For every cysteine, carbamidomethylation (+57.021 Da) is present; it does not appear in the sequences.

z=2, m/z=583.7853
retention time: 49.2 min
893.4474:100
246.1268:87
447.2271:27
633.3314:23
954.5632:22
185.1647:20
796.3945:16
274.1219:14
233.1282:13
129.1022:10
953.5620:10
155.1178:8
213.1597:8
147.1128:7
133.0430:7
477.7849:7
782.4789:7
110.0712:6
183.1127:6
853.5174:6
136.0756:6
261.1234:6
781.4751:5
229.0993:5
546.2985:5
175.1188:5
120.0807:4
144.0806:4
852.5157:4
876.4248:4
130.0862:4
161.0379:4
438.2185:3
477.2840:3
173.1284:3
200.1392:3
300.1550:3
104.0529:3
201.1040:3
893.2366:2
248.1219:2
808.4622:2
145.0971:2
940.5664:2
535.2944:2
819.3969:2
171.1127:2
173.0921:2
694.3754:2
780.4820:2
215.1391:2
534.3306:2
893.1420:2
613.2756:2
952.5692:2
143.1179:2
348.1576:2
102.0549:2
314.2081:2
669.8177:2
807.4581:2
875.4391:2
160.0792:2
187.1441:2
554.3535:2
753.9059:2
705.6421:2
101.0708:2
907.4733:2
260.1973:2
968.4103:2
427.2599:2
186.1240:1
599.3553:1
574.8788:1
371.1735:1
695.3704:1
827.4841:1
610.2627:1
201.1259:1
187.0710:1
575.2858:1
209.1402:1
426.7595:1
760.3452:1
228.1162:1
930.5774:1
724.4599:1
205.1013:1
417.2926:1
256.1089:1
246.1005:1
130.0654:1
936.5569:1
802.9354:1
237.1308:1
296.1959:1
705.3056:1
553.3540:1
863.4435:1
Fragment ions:
175.1188 y(1)
546.2985 y(5)
633.3314 y(6)
796.3945 y(7)
893.4474 y(8)
447.2271 y(8)²⁺
274.1219 b(2)
371.1735 b(3)
875.4391 y(8)-H2O
876.4248 y(8)-NH3
438.2185 y(8)-H2O²⁺
256.1089 b(2)-H2O
133.0430 a(1)
246.1268 a(2)
233.1282 int. PY-CO
261.1234 int. PY
348.1576 int. PYS
136.0756 imm Y
Best match: CLPYSGNSIR, probability 0.99
Mods: only the fixed ones
Elemental formula: C49H79N15O16S
Error: +0.9 ppm
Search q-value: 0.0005
Residues whose order the peaks leave open: C1-L2, G6-I9

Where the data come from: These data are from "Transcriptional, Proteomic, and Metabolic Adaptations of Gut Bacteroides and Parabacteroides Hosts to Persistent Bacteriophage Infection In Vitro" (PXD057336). Proteins were digested with trypsin. Acquired on Orbitrap Exploris 480 with HCD.